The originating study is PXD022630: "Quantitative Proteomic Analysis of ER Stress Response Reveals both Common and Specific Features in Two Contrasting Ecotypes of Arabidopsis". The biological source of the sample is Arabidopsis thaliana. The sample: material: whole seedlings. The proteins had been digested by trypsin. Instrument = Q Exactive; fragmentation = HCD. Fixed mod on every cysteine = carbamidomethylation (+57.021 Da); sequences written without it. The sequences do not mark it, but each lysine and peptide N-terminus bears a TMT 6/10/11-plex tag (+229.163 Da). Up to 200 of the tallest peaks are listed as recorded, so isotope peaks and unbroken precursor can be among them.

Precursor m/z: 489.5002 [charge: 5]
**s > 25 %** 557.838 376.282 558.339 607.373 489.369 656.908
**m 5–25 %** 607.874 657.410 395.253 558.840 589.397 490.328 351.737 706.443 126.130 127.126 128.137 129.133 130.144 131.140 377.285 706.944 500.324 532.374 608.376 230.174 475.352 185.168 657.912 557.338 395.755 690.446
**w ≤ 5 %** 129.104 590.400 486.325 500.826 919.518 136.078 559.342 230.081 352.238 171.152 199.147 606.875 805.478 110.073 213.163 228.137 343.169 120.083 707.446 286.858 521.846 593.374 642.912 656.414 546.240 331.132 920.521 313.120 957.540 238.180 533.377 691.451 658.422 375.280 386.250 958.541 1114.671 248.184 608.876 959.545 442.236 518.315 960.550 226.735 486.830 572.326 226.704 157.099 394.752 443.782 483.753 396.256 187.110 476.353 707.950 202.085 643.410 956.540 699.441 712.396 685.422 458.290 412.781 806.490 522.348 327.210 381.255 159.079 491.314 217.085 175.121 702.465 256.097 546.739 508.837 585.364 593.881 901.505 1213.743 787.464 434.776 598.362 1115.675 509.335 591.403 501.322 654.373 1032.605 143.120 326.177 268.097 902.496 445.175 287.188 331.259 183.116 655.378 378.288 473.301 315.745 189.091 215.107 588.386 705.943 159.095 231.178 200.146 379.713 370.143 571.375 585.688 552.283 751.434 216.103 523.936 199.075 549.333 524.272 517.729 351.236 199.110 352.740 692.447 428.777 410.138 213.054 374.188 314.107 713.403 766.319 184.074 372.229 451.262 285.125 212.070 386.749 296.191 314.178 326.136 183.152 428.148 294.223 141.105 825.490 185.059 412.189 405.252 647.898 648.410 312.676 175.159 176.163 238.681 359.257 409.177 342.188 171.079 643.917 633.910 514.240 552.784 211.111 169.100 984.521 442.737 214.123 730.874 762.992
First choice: KDSPLDVVVINDTGGVK
Match confidence: 99%
Formula: C100[13C]12H190N23[15N]3O33; Calculated monoisotopic mass: 2442.4302 Da; Error: +14.1 ppm; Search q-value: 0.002; Neutral mass: 2442.465 Da
Labelled peaks: 126.13 tag reporter, 127.13 tag reporter, 128.14 tag reporter, 129.10 int GV-CO, 129.13 tag reporter, 130.14 tag reporter, 131.14 tag reporter, 157.10 int GV, 159.08 int TG, 171.15 int VV-CO, 185.17 int VI-CO, 187.11 int DV-CO, 189.09 int DT-CO, 199.08 int DT-H2O, 199.15 int VV, 200.15 int IN-CO, 202.09 int ND-CO, 213.16 int VI, 214.12 int GGV, 215.11 int DV, 216.10 int TGG, 217.09 int DT, 228.14 int IN, 230.08 int ND, 230.17 whole tag, 231.18 whole tag iso1, 238.18 y2²⁺, 238.68 y2²⁺ iso1, 294.22 b1²⁺, 313.12 int NDT-H2O, 314.18 int DVV, 326.18 int PLD, 327.21 int VIN, 331.13 int NDT, 343.17 int IND, 351.74 b2²⁺, 352.24 b2²⁺ iso1, 352.74 b2²⁺ iso2, 359.26 y1-NH3, 376.28 y1, 377.29 y1 iso1, 378.29 y1 iso2, 386.25 b3-H2O²⁺, 386.75 b3-H2O²⁺ iso1, 395.25 b3²⁺, 395.76 b3²⁺ iso1, 396.26 b3²⁺ iso2, 434.78 b4-H2O²⁺, 442.24 int VIND, 443.78 b4²⁺, 451.26 y7-H2O²⁺, 475.35 y2, 476.35 y2 iso1, 491.31 b5-H2O²⁺, 500.32 b5²⁺, 500.83 b5²⁺ iso1, 501.32 b5²⁺ iso2, 532.37 y3, 533.38 y3 iso1, 557.34 y9-H2O²⁺, 557.84 b6²⁺, 558.34 b6²⁺ iso1, 558.84 b6²⁺ iso2, 559.34 b6²⁺ iso3, 589.40 y4, 590.40 y4 iso1, 591.40 y4 iso2, 598.36 b7-H2O²⁺, 606.88 y10-H2O²⁺, 607.37 b7²⁺, 607.87 b7²⁺ iso1, 608.38 b7²⁺ iso2, 608.88 b7²⁺ iso3, 647.90 b8-H2O²⁺, 648.41 b8-H2O²⁺ iso1, 656.91 b8²⁺, 657.41 b8²⁺ iso1, 657.91 b8²⁺ iso2, 658.42 b8²⁺ iso3, 690.45 y5, 691.45 y5 iso1, 692.45 y5 iso2, 702.47 b2, 706.44 b9²⁺, 706.94 b9²⁺ iso1, 707.45 b9²⁺ iso2, 707.95 b9²⁺ iso3, 762.99 b10²⁺, 787.46 y6-H2O, 805.48 y6, 806.49 y6 iso1, 901.51 y7-H2O, 902.50 y7-NH3, 919.52 y7, 920.52 y7 iso1, 1032.61 y8, 1114.67 b6, 1115.68 b6 iso1, 1213.74 b7